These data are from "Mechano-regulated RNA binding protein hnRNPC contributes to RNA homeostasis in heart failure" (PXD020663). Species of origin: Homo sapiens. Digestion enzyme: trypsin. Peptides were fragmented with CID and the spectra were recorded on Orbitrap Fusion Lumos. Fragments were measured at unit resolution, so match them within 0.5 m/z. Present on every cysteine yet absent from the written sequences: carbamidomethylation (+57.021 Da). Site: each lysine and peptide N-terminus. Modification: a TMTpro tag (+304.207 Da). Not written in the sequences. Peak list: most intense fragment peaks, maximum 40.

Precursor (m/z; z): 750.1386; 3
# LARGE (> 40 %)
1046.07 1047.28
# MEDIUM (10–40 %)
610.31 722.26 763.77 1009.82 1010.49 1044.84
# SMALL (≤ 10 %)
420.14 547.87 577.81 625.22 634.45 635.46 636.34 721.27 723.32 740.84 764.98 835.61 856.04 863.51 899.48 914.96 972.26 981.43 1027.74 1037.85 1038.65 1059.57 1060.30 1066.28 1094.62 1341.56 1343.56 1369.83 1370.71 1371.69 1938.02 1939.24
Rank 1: DKEIKPSSK (firm)
Chemical formula: C76[13C]28H178N16[15N]8O28; Calculated mass: 2247.3945 Da; Explained intensity: 29%; Bonds covered: 7 of 8; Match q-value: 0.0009; Species: Homo sapiens; Precursor neutral mass: 2247.394 Da
Fragment annotation: [(420.14, "b1"), (547.87, "b4++"), (577.81, "y5++"), (610.31, "y8+++"), (625.22, "y3"), (634.45, "y6++"), (722.26, "y4"), (723.32, "y4 M+1"), (763.77, "b5++"), (856.04, "b7++"), (899.48, "b8++"), (914.96, "y8++"), (981.43, "b3"), (1094.62, "b4")]